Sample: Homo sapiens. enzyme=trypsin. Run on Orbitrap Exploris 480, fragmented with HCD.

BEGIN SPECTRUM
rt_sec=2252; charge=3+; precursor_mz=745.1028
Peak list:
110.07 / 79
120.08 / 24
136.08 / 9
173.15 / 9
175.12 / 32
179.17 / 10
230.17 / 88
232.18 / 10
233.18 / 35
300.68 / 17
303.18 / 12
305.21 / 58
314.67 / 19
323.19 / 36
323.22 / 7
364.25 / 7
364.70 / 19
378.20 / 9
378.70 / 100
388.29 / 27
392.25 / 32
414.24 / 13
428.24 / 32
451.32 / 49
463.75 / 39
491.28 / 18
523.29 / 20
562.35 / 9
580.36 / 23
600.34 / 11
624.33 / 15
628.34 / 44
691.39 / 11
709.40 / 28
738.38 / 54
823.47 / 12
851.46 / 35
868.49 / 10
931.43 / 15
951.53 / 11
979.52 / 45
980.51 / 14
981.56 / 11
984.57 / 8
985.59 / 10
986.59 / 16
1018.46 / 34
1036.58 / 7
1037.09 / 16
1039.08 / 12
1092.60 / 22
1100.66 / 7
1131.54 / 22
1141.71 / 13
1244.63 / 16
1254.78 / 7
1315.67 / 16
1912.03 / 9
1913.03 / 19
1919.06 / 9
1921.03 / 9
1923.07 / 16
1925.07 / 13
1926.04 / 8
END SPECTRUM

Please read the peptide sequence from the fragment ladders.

The 3+ precursor at m/z 745.1028 corresponds to a neutral mass of 2232.287 Da.

y series | from C-terminus | start H2O + H+ (19.018):
y1 451.32: +432.30 = K(+304.21)
y2 580.36: +129.04 = E
y3 709.40: +129.04 = E
y4 1141.71: +432.31 = K(+304.21)
How far from the last y ion to MH+? 1091.58 = an unassigned stretch

For the b series, read from the N-terminus and start from a proton (1.007):
b1 392.25: +391.24 = S with the terminal +304.21
b2 523.29: +131.04 = M
b3 624.33: +101.04 = T
b4 738.38: +114.05 = N
b5 851.46: +113.08 = L/I
b6 979.52: +128.06 = Q
b7 1092.60: +113.08 = L/I

(tmtpro)-SMTNLQIK(tmtpro)EEK(tmtpro) matches; calculated mass 2232.297 Da. These steps cannot tell L from I.

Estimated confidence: high, 99%
Fragment annotation:
mz,ion
451.32,y1
580.36,y2
709.40,y3
1141.71,y4
392.25,b1
523.29,b2
624.33,b3
738.38,b4
851.46,b5
979.52,b6
1092.60,b7
562.35,y2-H2O
691.39,y3-H2O
364.25,a1
823.47,a5
951.53,a6
305.21,whole tag